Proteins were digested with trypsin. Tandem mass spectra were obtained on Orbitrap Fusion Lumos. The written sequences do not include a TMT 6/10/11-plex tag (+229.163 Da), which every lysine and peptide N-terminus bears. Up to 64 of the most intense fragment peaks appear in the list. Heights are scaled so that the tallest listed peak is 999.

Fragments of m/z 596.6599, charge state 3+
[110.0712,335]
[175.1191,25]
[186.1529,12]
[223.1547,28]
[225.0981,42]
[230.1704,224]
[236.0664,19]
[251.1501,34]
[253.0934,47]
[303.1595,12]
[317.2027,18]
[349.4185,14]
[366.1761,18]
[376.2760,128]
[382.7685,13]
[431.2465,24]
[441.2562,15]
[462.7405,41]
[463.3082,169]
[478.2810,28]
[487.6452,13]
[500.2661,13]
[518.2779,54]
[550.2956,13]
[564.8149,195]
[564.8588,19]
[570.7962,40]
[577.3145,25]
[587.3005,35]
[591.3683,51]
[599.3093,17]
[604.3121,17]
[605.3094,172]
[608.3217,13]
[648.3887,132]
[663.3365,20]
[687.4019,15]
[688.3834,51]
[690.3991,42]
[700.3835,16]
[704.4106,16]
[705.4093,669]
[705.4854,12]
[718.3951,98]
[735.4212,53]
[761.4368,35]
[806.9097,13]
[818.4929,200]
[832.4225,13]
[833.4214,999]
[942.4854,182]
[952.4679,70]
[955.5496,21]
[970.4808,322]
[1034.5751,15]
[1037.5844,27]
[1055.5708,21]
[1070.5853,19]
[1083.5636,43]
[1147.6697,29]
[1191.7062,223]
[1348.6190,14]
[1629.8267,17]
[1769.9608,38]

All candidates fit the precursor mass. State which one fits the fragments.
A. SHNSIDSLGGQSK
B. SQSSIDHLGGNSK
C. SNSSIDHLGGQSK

Choice C (SNSSIDHLGGQSK).

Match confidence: firm, 99%
Interpreted peaks: 110.07 is imm H, 223.15 is y2-H2O^2, 225.10 is DH-CO internal, 230.17 is tag ion, 251.15 is HL internal, 253.09 is DH internal, 317.20 is b1, 366.18 is IDH internal, 376.28 is y1, 431.25 is b2, 463.31 is y2, 478.28 is y7^2, 500.27 is b3-H2O, 518.28 is b3, 570.80 is b9^2, 577.31 is a4, 587.30 is b4-H2O, 591.37 is y3, 599.31 is b10^2, 605.31 is b4, 648.39 is y4, 663.34 is b11^2, 687.40 is y5-H2O, 688.38 is y5-NH3, 690.40 is a5, 700.38 is b5-H2O, 705.41 is y5, 718.40 is b5, 818.49 is y6, 833.42 is b6, 942.49 is a7, 952.47 is b7-H2O, 955.55 is y7, 970.48 is b7, 1055.57 is a8, 1070.59 is y8, 1083.56 is b8